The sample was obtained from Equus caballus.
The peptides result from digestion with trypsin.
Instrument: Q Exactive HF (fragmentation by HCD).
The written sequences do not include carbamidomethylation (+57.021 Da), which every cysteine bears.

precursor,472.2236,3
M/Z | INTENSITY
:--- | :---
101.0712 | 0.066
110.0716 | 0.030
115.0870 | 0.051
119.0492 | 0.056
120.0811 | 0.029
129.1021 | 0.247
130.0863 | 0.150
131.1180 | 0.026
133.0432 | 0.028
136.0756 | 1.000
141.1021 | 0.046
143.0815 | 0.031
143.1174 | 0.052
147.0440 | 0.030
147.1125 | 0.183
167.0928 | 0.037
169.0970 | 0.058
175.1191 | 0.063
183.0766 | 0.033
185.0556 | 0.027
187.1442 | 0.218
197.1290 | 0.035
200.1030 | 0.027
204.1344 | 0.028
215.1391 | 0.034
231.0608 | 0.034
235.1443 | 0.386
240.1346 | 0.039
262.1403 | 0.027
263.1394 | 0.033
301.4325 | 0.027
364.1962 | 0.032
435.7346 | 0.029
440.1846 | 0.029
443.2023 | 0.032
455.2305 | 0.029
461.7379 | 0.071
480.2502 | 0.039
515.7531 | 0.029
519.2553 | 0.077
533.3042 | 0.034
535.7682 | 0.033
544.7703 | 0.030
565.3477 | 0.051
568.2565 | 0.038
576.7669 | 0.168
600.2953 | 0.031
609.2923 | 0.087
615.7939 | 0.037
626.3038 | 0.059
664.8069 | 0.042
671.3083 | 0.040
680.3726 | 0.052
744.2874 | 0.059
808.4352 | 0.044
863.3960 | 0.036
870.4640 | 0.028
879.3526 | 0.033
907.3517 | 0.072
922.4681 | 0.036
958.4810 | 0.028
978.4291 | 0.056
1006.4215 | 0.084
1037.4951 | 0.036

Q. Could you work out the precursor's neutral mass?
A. The calculation (m/z − 1.00728) × 3 returns 1413.649 Da.

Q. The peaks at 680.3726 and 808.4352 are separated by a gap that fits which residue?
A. Difference 128.0626, in line with glutamine (Q) (residue mass 128.0586).

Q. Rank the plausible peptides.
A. YVDDNQDRYVK
Chance of being right: 99%

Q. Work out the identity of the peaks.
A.
ion	m/z
imm(Q)	101.0712
y(1)-H2O	129.1021
y(1)-NH3	130.0863
imm(Y)	136.0756
y(1)	147.1125
internal-DD	231.0608
a(2)	235.1443
b(2)	263.1394
y(7)++	461.7379
y(8)++	519.2553
y(4)	565.3477
y(9)-NH3++	568.2565
y(9)++	576.7669
y(10)++	626.3038
y(5)	680.3726
y(6)	808.4352
y(7)	922.4681
a(8)	978.4291
b(8)	1006.4215
y(8)	1037.4951

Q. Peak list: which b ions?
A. b2 and b8.

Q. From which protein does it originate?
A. Cytosolic non-specific dipeptidase (CNDP2, F7B5P1), residues 10 to 20 (other genes whose proteins hold it: 1).

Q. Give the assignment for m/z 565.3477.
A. The ion y(4) accounts for m/z 565.3477: the last 4 residues (RYVK), charge 1+.